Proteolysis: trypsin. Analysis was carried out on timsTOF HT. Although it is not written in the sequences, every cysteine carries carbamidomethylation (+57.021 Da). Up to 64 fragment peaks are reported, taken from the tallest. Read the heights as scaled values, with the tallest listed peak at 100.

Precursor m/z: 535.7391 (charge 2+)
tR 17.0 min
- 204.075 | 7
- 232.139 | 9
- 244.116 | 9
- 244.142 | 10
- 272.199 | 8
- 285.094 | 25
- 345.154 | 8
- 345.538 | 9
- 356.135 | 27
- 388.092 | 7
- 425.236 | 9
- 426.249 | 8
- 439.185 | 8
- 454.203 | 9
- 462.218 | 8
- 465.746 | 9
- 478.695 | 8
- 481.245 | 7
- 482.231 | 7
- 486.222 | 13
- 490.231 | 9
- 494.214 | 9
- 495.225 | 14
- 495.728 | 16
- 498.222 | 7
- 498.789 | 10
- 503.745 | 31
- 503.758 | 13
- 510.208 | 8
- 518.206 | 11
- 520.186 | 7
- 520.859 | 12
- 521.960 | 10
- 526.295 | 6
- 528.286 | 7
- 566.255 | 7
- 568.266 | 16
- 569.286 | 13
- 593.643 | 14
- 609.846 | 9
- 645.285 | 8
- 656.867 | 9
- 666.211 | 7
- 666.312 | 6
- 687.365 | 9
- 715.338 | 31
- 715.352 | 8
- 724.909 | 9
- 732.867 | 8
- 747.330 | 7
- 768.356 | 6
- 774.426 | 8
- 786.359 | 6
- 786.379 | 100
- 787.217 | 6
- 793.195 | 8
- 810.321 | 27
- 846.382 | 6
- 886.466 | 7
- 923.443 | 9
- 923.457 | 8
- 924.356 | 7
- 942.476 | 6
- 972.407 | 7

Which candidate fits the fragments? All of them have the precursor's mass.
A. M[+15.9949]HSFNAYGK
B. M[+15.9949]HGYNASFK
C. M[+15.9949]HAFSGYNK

C fits best. Matching b and y ions: 4 for A, 4 for B and 9 for C.

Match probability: 99%
Peak assignments: b3 356.135 | y8^2+ 462.218 | y4 481.245 | y5 568.266 | y6 715.338 | y7-H2O 768.356 | y7 786.379 | b7 810.321 | y8 923.443 | b8 924.356